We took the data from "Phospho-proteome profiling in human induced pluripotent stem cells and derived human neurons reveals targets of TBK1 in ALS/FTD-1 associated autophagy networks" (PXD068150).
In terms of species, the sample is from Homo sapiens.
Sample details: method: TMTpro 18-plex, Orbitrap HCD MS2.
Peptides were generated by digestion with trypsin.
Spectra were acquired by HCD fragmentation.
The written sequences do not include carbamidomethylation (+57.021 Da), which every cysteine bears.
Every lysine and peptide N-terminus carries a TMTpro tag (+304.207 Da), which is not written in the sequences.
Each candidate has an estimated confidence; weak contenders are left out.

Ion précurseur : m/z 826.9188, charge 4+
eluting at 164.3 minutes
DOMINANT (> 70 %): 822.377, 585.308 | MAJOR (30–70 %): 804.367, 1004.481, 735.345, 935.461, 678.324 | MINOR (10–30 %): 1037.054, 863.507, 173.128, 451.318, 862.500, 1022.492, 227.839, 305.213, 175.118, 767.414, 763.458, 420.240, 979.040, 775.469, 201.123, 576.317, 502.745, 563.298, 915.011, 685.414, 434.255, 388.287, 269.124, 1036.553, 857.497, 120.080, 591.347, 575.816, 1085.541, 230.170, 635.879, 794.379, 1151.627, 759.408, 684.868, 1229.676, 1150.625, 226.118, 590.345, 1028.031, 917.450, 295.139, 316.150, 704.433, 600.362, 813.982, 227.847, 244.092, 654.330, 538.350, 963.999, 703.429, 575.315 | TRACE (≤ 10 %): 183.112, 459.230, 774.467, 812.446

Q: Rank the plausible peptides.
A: EEDGSLSLDGADSTGVVAKLS[Phospho]PANQR
Confidence: very strong, 99%
Alternatives: nothing close

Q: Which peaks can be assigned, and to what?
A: 822.377 b5, 585.308 y5, 804.367 b5-H2O, 1004.481 b7-H2O, 735.345 b4, 935.461 b6, 678.324 b3, 1037.054 y18-H3PO4++ M+1, 173.128 internal-SL-CO, 1022.492 b7, 305.213 intact tag, 175.118 y1, 767.414 y7-H3PO4, 763.458 y12-H3PO4++, 979.040 y17-H3PO4++, 201.123 internal-SL, 563.298 b2, 915.011 y15-H3PO4++, 685.414 y10-H3PO4++, 434.255 b1, 1036.553 y18-H3PO4++, 857.497 y14-H3PO4++, 1085.541 y18++, 635.879 y9-H3PO4++, 794.379 a5, 684.868 y9++, 1028.031 y17++, 917.450 b6-H2O, 316.150 internal-SLD, 600.362 y8-H3PO4++, 813.982 y13-H3PO4++, 244.092 internal-DGA, 654.330 y6-H3PO4, 963.999 y15++, 183.112 internal-SL-H2O, 812.446 y12++

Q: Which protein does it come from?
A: Transcription intermediary factor 1-beta (TRIM28, Q13263), residues 677 to 702.

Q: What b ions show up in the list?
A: b1, b2, b3, b4, b5, b6 and b7.

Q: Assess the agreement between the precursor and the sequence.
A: Since the calculated m/z is 826.9193, the error works out to -0.6 ppm.